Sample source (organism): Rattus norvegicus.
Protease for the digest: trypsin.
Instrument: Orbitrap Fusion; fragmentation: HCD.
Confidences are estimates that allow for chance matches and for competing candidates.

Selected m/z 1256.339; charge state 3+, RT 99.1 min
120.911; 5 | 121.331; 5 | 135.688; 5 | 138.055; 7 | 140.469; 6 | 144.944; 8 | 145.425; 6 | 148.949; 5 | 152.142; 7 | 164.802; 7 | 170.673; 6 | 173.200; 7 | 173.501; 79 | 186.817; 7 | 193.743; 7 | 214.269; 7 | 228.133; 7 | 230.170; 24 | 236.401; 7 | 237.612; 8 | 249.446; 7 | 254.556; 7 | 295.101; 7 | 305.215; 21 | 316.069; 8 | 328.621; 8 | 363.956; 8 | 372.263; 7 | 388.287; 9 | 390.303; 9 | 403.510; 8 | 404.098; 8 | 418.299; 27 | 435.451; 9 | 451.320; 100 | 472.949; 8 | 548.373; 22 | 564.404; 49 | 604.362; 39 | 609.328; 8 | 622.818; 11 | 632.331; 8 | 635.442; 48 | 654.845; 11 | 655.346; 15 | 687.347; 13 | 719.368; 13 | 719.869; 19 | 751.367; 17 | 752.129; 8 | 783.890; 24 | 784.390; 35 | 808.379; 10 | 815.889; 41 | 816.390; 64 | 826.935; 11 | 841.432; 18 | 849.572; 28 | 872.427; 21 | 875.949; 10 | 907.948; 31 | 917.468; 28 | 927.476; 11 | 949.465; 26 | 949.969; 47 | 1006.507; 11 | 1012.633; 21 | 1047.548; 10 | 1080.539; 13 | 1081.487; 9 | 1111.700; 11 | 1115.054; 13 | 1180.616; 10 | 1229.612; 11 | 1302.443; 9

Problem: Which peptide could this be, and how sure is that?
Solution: (+304.21)-LADVM(+15.99)EQHQEELATIEALDAGAVYTLALK(+304.21) [confident]

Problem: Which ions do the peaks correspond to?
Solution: int(GAV) (228.13), cleaved tag (305.22), a1 (390.30), b1 (418.30), y1 (451.32), y2 (564.40), b3 (604.36), b8^2 (622.82), y3 (635.44), b10^2 (751.37), b11^2 (815.89), b11^2 13C (816.39), y5 (849.57), b12^2 (872.43), b13^2 (907.95), b14-H2O^2 (949.47), b14-H2O^2 13C (949.97), b15-NH3^2 (1006.51), y6 (1012.63), y7 (1111.70), b17^2 (1115.05)

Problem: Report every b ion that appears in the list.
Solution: b1, b3, b8, b10, b11, b12, b13 and b17.

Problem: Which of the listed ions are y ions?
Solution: y1, y2, y3, y5, y6 and y7.

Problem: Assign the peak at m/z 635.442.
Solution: The identity of the m/z 635.442 peak is y3: the last 3 residues (ALK), charge 1+.

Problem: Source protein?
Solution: Cytosolic 10-formyltetrahydrofolate dehydrogenase (Aldh1l1, P28037), residues 492 to 520; the same sequence is also encoded elsewhere (other genes: 1).